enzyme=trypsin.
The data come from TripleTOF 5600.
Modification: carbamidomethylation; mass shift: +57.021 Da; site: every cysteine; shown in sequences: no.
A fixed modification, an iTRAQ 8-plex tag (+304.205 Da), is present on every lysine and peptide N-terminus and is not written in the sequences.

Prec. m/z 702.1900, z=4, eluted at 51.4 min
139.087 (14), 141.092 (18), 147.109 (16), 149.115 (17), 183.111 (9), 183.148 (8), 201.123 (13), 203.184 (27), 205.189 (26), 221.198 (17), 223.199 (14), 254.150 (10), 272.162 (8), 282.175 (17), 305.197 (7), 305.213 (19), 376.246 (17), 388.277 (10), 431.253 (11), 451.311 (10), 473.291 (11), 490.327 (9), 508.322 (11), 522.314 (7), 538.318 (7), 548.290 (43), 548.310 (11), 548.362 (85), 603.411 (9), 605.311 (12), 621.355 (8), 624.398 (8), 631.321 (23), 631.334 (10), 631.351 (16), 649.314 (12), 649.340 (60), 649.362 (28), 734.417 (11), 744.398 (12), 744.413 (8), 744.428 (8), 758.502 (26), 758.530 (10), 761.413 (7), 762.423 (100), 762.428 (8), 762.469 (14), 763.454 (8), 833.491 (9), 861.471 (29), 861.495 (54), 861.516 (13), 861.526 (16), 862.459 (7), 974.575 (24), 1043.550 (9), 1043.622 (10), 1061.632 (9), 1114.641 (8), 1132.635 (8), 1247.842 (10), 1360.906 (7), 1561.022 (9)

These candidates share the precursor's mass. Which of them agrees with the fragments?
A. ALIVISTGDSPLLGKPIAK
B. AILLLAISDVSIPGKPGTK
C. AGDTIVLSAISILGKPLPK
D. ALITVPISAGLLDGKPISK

AGDTIVLSAISILGKPLPK, option C. b and y ions matched in the spectrum: 2 for A, 3 for B, 14 for C and 2 for D.

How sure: very strong, 99%
Peaks accounted for:
ion	m/z
y1	451.311
y2	548.362
y4	758.502
y6	1247.842
y7	1360.906
y9	1561.022
b1	376.246
b3	548.290
b4	649.340
b5	762.428
b6	861.495
b7	974.575
b8	1061.632
b9	1132.635
b4-H2O	631.334
b5-H2O	744.413
b8-H2O	1043.622
b9-H2O	1114.641
int LGK	603.411
intact tag	305.213